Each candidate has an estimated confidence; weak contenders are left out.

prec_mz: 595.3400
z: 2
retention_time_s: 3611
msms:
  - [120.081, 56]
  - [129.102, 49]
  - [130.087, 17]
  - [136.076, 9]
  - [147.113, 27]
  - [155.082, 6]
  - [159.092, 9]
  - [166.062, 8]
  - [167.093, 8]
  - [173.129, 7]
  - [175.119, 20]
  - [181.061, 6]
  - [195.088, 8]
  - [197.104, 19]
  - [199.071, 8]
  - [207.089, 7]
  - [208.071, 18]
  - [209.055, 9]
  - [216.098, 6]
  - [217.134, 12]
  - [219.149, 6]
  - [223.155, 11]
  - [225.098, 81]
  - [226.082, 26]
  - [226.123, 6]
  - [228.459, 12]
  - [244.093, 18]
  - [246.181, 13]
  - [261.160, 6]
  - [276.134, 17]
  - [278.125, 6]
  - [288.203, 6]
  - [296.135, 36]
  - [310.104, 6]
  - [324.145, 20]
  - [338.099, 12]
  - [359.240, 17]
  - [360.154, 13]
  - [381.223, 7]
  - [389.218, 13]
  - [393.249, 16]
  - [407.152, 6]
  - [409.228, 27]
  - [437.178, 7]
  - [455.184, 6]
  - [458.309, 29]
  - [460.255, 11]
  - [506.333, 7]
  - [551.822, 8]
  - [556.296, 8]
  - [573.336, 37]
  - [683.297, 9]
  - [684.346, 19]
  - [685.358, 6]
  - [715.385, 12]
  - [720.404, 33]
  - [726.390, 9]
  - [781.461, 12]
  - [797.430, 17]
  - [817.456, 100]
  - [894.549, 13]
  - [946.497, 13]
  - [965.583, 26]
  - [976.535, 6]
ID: SHAIFQIFVK - 0.99
PTMs: none | Monoisotopic mass: 1188.6655 Da | Matched intensity: 42% | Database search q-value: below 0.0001 | Protein: Kinesin-like protein KIF18B (KIF18B, Q86Y91) | Location: 224-233 | Species: Homo sapiens | Precursor neutral mass: 1188.665 Da
Fragment assignments:
m/z 147.113: y1
m/z 246.181: y2
m/z 393.249: y3
m/z 506.333: y4
m/z 781.461: y6
m/z 894.549: y7
m/z 965.583: y8
m/z 551.822: y9++
m/z 225.098: b2
m/z 296.135: b3
m/z 684.346: b6
m/z 797.430: b7
m/z 129.102: y1-H2O
m/z 130.087: y1-NH3
m/z 207.089: b2-H2O
m/z 278.125: b3-H2O
m/z 197.104: a2
m/z 389.218: internal-IFQ
m/z 460.255: internal-AIFQ
m/z 120.081: imm F
Likely also present: HWMLDKLTGVFAPRPSTGPHK, charge 4, m/z 594.57; its peaks: b2 324.145, y3 381.223, b3 455.184, b5 683.297, y9 976.535

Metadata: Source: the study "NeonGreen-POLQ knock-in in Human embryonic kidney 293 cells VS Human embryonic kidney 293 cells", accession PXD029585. The sample was taken from Homo sapiens. Nuclear extracts (5 mg) immunoprecipitated with mNeonGreen-Trap magnetic agarose beads, on-bead trypsin/LysC digestion, C18 StageTip desalting; label-free nanoLC-MS/MS on Orbitrap Exploris 480. Conditions of this sample: strain: HEK-293T; material: nuclear extract; extract: mNeonGreen-Trap immunoprecipitation. Digestion: trypsin. These are HCD spectra acquired on Orbitrap Exploris 480.